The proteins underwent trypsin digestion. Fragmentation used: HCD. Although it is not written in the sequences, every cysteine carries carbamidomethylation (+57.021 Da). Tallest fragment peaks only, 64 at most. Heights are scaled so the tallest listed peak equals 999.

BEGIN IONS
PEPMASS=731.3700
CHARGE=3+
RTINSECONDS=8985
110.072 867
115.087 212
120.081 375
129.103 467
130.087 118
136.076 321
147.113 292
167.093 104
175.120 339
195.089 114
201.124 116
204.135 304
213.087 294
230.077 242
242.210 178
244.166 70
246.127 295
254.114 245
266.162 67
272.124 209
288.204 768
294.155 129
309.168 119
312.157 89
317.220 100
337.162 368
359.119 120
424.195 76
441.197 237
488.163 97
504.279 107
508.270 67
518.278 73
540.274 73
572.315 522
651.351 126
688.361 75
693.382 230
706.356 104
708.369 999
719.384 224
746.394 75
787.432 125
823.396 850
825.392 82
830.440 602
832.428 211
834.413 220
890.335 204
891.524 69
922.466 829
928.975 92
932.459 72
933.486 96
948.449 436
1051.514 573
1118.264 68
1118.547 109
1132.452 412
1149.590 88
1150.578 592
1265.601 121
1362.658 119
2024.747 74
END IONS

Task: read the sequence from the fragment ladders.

A precursor at m/z 731.3700 with charge 3+ means a neutral mass of 2191.088 Da.

y series | from C-terminus | start H2O + H+ (19.018):
y1 175.120: +156.102 = R
y2 288.204: +113.084 = L/I
y4 504.279: +216.075 = a gap (could be D + T, or E + S, in either order)
y5 651.351: +147.072 = F
y6 708.369: +57.018 = G
y7 823.396: +115.027 = D
y8 922.466: +99.070 = V
y9 1051.514: +129.048 = E
y10 1150.578: +99.064 = V
y11 1265.601: +115.023 = D
y12 1362.658: +97.057 = P
The whole peptide (MH+) lies 829.44 above the last y ion, matching a gap of unknown composition

b series, read from the N-terminus, beginning at a proton (1.007):
b? 337.162: +336.155 = a gap of unknown composition
b? 424.195: +87.033 = S
b? 693.382: +269.187 = a gap (could be L/I + R, in either order)
b? 830.440: +137.058 = H

Putting the steps together: {336.155}S{269.187}HPDVEVDGF{216.075}LR. This is not a full sequence. Any L could be I.

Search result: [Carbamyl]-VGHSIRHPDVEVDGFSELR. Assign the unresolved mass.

Gap 336.155 -> [Carbamyl]-VGH (336.155)
Gap 269.187 -> IR (269.185)
Gap 216.075 -> SE (216.075)
Total: 2191.077 Da calculated, 2191.088 Da from the precursor.

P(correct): 0.99
Annotated peaks: {"y6": 708.369, "immonium H": 110.072, "y7": 823.396, "y8": 922.466, "y2": 288.204, "b7": 830.440, "y10": 1150.578, "y9": 1051.514, "immonium F": 120.081, "b3": 337.162, "y1": 175.120, "PD internal": 213.087, "PDVE internal": 441.197, "b6": 693.382, "a1": 115.087, "VDG internal": 272.124, "y5": 651.351, "y11": 1265.601, "a3": 309.168, "y12": 1362.658, "SI internal": 201.124, "GH internal": 195.089, "y4": 504.279, "GH-CO internal": 167.093, "PDV internal": 312.157, "b4": 424.195}